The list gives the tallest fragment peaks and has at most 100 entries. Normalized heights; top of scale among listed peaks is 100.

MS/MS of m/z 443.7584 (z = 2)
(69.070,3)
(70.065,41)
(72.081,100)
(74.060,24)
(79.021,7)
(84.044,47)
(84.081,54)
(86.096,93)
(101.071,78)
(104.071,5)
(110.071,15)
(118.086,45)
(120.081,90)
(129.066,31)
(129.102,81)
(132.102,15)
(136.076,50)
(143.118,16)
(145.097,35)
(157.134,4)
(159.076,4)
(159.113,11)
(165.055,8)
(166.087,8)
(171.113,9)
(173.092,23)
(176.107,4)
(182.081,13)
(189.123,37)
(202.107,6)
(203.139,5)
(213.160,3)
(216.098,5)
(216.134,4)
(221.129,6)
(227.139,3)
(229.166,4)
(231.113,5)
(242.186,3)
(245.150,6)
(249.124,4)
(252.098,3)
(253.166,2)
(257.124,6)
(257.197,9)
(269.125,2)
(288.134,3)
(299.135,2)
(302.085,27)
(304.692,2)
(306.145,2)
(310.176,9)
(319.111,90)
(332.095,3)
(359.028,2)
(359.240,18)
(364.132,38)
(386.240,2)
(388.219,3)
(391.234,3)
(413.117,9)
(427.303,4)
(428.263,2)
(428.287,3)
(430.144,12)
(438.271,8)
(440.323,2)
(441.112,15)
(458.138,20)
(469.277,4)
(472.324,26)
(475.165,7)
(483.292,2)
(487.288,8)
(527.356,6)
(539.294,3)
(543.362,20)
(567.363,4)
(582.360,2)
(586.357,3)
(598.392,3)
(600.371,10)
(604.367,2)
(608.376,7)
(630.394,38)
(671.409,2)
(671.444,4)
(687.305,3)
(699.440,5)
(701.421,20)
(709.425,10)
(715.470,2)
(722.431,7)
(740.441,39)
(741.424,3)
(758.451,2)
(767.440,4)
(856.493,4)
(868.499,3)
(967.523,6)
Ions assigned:
- 132.10: y1 +L
- 203.14: y2 +A
- 359.24: y3 +R
- 472.32: y4 +L
- 543.36: y5 +A
- 630.39: y6 +S
- 758.45: y7 +Q
- 129.07: b2 +GA
- 257.12: b3 +Q
- 740.44: y7-H2O
- 741.42: y7-NH3
- 101.07: a2
- 428.26: int. SALR
- 84.04: Q-NH3 immonium
- 86.10: L/I immonium
ID: GAQSALRAL
Posterior probability: 99%
Formula: C37H67N13O12
Calculated mass: 885.5032 Da
Precursor error: -1.1 ppm
Bonds covered: 7 of 8
Protein: Small ribosomal subunit protein uS11 (RPS14, P62263)
Precursor neutral mass: 885.502 Da
Order not fixed by the main ion series: G1-A2

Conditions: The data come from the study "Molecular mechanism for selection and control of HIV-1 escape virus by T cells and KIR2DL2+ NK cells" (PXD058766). Organisms in this study: Homo sapiens and Human immunodeficiency virus 1. Conditions of this sample: strain: CD4.221-C*12:02; material: B lymphoblastoid cells; treatment: HIV-1 NL4-3 PolV472A infection; genotype: virus Pol V472A mutant; time: 3 days post infection; extract: HLA class I peptides (W6/32 immunoprecipitation); fraction: even fraction pool. These peptides were analyzed without prior protease digestion. Measurements were performed with Q Exactive HF as the instrument.